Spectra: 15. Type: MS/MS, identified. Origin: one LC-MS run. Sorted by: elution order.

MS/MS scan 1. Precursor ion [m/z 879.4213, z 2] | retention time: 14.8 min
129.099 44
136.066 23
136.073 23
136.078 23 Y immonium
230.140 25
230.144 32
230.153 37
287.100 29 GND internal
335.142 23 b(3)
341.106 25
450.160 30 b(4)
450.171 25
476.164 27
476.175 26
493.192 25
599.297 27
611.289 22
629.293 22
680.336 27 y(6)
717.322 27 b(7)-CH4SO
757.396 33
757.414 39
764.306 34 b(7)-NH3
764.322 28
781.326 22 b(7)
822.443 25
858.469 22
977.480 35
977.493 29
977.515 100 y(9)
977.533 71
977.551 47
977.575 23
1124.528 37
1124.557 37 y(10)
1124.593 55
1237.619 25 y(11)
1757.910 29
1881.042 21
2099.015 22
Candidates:
* YGNDALM[+15.9949]PSLTETKTT	probable, 90%
Mods: oxidation on M7; Intensity explained: 29%; Bonds covered: 6 of 15

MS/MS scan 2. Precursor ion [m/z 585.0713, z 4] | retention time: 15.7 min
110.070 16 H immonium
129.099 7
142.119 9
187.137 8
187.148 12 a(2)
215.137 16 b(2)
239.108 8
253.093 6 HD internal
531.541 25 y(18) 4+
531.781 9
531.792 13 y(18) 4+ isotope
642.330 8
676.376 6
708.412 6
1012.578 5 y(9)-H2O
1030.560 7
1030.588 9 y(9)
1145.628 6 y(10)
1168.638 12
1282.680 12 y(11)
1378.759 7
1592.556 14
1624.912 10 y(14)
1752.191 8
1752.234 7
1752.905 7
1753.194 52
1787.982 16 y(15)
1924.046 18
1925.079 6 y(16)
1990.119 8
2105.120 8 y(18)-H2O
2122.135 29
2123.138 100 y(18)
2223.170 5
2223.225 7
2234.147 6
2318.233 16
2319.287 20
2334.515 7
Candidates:
* LTPTHYLTKHDVERLKASLD	probable, 90%
Mods: none; Intensity explained: 47%; Bonds covered: 7 of 19

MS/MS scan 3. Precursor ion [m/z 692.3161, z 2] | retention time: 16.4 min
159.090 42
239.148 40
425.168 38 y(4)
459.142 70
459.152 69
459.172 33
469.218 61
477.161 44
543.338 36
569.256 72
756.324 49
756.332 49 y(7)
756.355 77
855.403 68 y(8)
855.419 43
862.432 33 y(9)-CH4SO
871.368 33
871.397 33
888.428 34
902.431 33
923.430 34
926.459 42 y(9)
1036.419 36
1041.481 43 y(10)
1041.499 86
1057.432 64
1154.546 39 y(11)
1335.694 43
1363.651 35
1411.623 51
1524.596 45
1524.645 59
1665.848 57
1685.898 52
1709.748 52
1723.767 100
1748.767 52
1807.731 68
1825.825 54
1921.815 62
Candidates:
* NDLDAVALM[+15.9949]HPDG	probable, 90%
Mods: oxidation on M9; Intensity explained: 15%; Bonds covered: 6 of 12

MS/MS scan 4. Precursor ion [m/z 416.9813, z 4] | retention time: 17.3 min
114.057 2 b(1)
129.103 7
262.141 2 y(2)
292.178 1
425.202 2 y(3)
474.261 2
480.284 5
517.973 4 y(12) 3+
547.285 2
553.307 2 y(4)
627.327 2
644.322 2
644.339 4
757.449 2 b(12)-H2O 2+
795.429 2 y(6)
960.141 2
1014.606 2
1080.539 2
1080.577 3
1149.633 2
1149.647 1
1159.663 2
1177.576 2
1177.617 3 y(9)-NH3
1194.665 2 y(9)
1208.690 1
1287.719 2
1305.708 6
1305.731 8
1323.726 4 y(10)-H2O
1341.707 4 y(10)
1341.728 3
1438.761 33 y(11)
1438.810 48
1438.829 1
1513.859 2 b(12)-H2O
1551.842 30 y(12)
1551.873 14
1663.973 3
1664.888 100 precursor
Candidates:
* [+42.0106]-ALPFRKDLEKYKD	confident, 99%
Mods: acetylation on the N-terminus; Intensity explained: 60%; Bonds covered: 8 of 12

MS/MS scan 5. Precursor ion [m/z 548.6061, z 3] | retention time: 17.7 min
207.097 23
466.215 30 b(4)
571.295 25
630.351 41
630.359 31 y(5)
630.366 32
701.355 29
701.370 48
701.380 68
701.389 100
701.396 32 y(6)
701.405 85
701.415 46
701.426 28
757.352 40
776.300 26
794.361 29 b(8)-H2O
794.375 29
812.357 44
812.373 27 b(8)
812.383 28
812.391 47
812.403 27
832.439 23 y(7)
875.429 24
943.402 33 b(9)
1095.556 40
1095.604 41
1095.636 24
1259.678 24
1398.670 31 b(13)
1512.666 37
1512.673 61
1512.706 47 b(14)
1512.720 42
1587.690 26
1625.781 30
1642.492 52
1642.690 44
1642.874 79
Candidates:
* WAHASTSAMADRINI	probable, 90%
Mods: none; Intensity explained: 18%; Bonds covered: 6 of 14

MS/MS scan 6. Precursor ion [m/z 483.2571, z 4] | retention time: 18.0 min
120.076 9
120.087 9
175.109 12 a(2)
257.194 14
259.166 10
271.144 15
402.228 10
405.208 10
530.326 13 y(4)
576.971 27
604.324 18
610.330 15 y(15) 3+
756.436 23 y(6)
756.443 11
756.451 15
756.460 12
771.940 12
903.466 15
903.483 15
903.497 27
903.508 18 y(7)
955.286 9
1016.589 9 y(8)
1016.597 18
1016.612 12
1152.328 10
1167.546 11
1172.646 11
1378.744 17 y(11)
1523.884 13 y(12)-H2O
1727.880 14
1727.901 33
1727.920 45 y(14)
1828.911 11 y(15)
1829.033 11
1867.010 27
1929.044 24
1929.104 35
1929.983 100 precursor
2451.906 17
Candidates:
* TTGEYSFKIFPEKNIR	probable, 90%
Mods: none; Intensity explained: 37%; Bonds covered: 7 of 15

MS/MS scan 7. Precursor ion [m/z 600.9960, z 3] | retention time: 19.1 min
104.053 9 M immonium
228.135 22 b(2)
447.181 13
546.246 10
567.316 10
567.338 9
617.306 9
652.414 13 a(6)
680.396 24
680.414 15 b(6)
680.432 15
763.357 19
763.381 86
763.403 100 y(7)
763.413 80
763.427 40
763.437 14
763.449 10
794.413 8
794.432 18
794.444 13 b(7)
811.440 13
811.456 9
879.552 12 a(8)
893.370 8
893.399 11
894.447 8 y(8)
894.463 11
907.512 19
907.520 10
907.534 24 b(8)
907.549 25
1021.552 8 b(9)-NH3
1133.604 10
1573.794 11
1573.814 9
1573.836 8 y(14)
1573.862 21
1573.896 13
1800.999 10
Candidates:
* INPKINNLMPGYEVAK	probable, 90%
Mods: none; Intensity explained: 30%; Bonds covered: 5 of 15

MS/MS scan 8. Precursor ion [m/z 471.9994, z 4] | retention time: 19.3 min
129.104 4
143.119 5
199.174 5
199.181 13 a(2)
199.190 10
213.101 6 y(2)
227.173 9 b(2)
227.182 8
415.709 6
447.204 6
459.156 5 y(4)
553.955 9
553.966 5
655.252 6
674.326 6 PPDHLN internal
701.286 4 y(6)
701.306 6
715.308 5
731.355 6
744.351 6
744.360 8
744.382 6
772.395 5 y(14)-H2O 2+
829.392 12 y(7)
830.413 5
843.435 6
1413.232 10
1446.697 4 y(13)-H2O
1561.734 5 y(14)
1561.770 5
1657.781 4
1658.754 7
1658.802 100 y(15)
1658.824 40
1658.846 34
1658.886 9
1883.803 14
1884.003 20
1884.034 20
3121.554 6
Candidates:
* ILPPDHLNGVKLEMDGH	probable, 90%
Mods: none; Intensity explained: 37%; Bonds covered: 6 of 16

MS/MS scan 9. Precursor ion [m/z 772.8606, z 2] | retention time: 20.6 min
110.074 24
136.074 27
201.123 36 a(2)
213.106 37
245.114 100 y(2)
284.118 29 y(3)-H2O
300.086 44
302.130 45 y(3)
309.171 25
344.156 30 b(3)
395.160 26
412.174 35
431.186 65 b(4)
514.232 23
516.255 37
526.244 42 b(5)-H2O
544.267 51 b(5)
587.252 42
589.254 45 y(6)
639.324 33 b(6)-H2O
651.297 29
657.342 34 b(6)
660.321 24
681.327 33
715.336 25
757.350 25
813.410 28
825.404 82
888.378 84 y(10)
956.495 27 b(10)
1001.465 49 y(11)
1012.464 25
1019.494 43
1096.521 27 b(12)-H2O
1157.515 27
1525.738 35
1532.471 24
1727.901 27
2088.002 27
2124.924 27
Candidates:
* IDDSLIGGNASAEGPE	probable, 90%
Mods: none; Intensity explained: 46%; Bonds covered: 7 of 15

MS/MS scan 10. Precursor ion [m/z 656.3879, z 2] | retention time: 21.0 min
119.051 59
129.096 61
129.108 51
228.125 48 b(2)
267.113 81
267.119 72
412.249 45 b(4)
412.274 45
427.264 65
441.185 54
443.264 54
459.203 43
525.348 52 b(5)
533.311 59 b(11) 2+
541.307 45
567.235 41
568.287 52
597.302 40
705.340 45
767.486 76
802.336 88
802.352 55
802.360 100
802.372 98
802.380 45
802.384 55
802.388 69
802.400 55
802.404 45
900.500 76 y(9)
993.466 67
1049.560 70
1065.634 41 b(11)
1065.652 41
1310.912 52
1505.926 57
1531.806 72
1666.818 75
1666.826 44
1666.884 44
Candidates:
* INALIKAAGVNVE	probable, 90%
Mods: none; Intensity explained: 14%; Bonds covered: 4 of 12

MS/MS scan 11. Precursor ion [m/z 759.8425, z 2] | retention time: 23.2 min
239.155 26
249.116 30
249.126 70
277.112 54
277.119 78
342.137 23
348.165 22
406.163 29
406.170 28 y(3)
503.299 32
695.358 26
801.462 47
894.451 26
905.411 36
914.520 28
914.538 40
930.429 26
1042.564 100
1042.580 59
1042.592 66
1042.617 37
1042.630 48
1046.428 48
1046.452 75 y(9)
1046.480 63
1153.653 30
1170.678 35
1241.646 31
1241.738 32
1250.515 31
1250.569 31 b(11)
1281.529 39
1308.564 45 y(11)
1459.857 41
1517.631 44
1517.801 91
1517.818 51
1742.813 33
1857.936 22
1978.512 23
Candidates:
* IPDFPEDEGIHYS	probable, 90%
Mods: none; Intensity explained: 11%; Bonds covered: 4 of 12

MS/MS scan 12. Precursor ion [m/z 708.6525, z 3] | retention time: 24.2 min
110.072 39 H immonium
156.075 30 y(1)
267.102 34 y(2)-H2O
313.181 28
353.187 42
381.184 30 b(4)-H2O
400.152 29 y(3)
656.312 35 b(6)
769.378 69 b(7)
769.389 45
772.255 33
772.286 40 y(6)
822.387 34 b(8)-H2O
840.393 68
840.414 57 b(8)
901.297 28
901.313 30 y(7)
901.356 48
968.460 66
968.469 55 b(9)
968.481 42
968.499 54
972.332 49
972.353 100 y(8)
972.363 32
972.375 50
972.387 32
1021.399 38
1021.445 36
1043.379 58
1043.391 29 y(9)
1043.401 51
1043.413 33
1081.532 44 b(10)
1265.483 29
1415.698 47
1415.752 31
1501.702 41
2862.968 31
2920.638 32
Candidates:
* EPTAEQLAQIAAENEEDEH	confident, 99%
Mods: none; Intensity explained: 39%; Bonds covered: 10 of 18

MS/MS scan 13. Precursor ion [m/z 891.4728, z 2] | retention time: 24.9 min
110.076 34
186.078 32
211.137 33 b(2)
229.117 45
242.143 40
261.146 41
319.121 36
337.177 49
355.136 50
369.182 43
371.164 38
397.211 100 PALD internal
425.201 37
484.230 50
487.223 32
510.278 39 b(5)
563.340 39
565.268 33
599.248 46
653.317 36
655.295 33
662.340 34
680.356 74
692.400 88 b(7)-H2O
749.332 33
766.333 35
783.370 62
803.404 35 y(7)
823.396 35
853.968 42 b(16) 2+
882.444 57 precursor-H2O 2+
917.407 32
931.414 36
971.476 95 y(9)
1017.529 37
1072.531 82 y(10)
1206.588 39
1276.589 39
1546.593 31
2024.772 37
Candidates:
* IPALDSLTPANEDQKIG	probable, 90%
Mods: none; Intensity explained: 32%; Bonds covered: 6 of 16

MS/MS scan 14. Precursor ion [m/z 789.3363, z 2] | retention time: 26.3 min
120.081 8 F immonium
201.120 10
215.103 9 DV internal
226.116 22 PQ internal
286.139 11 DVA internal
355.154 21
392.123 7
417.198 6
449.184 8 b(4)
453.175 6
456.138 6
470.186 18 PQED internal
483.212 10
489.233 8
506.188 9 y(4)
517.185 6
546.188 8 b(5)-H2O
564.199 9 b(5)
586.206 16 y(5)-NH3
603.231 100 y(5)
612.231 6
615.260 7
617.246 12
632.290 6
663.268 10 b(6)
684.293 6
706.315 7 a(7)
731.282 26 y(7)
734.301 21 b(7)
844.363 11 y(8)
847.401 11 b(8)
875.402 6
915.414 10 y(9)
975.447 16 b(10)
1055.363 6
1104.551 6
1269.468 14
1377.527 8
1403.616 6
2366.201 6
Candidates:
* DGFEDVAIGAPQEDD	confident, 99%
Mods: none; Intensity explained: 67%; Bonds covered: 7 of 14

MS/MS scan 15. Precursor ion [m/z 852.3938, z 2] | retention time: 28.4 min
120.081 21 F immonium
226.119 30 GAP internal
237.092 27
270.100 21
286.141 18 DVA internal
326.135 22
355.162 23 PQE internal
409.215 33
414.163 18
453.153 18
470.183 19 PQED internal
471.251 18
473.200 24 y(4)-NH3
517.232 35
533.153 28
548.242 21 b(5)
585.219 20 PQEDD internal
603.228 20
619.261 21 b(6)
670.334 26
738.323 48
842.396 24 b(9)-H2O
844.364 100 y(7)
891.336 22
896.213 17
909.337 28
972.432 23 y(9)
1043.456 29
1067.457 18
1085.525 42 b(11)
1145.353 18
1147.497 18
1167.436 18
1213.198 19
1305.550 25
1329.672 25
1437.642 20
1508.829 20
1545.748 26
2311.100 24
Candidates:
* GFEDVAIGAPQEDDLQ	probable, 90%
Mods: none; Intensity explained: 38%; Bonds covered: 5 of 15

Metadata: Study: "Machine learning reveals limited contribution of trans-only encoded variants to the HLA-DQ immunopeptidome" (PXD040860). The biological source of the sample is Homo sapiens. Experimental condition: run type: fraction series; strain: IHW09031; material: HLA-homozygous B lymphoblastoid cells; medium: RPMI with 15% fetal bovine serum and sodium pyruvate; extract: HLA-DQ-bound peptides (SPVL3 antibody affinity eluate); fraction: RP-HPLC fraction 21. The experiment did not involve protease digestion of the sample. Instrument = TripleTOF 5600.